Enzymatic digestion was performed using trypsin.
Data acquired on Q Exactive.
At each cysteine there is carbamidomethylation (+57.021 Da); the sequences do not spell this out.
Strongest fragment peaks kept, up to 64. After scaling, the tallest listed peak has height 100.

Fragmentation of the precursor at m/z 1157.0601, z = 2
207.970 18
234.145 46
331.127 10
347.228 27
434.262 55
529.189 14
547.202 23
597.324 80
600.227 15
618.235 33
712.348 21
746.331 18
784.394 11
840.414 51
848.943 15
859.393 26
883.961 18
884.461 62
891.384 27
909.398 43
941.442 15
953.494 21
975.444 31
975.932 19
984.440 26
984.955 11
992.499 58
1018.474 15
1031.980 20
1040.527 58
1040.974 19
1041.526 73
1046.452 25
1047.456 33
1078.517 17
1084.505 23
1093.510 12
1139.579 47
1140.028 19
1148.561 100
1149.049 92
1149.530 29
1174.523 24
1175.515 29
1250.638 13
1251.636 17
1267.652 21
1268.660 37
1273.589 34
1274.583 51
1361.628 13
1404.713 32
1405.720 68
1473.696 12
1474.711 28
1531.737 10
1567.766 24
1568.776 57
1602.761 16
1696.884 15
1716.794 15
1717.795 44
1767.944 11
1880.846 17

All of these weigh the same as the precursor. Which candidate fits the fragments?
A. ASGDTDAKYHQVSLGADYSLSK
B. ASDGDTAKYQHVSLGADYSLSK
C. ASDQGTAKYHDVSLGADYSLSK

Pick A, ASGDTDAKYHQVSLGADYSLSK.

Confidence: 0.99
Assignments: 234.145 -> y2, 347.228 -> y3, 434.262 -> y4, 597.324 -> y5, 712.348 -> y6, 840.414 -> y8, 953.494 -> y9, 1040.527 -> y10, 1139.579 -> y11, 1267.652 -> y12, 1404.713 -> y13, 1567.766 -> y14, 784.394 -> y14^2, 883.961 -> y16^2, 331.127 -> b4, 547.202 -> b6, 618.235 -> b7, 746.331 -> b8, 909.398 -> b9, 1046.452 -> b10, 1174.523 -> b11, 1273.589 -> b12, 1473.696 -> b14, 1716.794 -> b17, 1250.638 -> y12-NH3, 529.189 -> b6-H2O, 600.227 -> b7-H2O, 891.384 -> b9-H2O, 975.444 -> b19-NH3^2, 1031.980 -> b20-NH3^2, 1041.526 -> y10 M+1, 1047.456 -> b10 M+1, 1251.636 -> y12-NH3 M+1, 1274.583 -> b12 M+1